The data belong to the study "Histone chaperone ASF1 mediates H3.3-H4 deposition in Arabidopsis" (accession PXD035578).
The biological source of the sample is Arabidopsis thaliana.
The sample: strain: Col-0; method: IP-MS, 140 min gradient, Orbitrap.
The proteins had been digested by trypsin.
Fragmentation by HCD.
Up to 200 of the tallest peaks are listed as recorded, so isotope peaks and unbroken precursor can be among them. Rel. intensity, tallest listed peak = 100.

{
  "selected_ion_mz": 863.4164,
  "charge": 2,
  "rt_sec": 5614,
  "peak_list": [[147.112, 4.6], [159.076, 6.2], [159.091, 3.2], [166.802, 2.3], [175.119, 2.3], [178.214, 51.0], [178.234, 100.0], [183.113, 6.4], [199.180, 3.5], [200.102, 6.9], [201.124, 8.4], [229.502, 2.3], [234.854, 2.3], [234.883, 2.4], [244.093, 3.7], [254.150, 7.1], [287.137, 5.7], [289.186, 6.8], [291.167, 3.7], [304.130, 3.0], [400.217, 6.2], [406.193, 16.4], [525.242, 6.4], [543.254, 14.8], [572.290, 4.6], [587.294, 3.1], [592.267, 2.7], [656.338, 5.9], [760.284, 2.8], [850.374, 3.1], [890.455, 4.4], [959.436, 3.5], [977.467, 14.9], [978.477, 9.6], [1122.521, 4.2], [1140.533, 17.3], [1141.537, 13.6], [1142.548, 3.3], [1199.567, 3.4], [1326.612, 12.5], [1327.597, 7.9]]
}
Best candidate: LSAQWYSSFLHDGSK
Assignment confidence: 99%
PTMs: none | Theoretical neutral mass: 1724.8158 Da | Precursor mass error: +1.4 ppm | Intensity explained: 42% | Bond coverage: 9 of 14 | Precursor neutral mass: 1724.818 Da | Order not shown by the fragments: L1-S2, A3-Q4, S7-F9, G13-S14
Marked peaks: 147.112: y1; 291.167: y3; 406.193: y4; 543.254: y5; 656.338: y6; 977.467: y9; 1140.533: y10; 1326.612: y11; 201.124: b2; 400.217: b4; 525.242: y5-H2O; 1122.521: y10-H2O; 183.113: b2-H2O; 254.150: b3-H2O; 287.137: int(SAQ); 159.091: imm. W; 978.477: y9 isotope; 1141.537: y10 isotope; 1142.548: y10 2nd isotope